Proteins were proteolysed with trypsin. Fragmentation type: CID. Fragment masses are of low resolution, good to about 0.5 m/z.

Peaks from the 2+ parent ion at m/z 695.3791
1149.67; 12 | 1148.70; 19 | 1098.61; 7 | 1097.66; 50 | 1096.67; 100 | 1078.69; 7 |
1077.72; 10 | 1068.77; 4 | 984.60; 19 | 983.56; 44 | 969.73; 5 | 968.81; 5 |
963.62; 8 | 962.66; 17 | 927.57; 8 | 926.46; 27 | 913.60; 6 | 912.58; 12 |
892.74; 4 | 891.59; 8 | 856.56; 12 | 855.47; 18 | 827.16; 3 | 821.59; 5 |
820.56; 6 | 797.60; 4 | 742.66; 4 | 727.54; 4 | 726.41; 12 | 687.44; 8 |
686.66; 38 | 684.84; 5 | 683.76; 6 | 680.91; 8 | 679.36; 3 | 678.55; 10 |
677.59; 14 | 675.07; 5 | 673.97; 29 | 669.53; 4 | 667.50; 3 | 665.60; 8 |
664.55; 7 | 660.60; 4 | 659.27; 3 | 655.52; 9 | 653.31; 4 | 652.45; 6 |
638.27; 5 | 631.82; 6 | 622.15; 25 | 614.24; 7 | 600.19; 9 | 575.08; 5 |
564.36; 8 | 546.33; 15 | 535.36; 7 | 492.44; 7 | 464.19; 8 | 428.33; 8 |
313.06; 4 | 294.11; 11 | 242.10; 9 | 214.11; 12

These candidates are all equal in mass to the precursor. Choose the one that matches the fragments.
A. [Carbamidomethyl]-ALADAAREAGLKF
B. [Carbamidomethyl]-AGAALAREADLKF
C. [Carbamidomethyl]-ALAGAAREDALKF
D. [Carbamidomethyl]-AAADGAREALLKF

Option A: [Carbamidomethyl]-ALADAAREAGLKF.

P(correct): 85%
Fragment assignments:
294.11	y2
464.19	y4
535.36	y5
664.55	y6
820.56	y7
891.59	y8
962.66	y9
1077.72	y10
1148.70	y11
575.08	y11^2
242.10	b2
313.06	b3
428.33	b4
726.41	b7
855.47	b8
926.46	b9
983.56	b10
1096.67	b11
214.11	a2
686.66	parent-H2O^2
727.54	b7 iso1
856.56	b8 iso1
892.74	y8 iso1
927.57	b9 iso1
963.62	y9 iso1
984.60	b10 iso1
1097.66	b11 iso1
1149.67	y11 iso1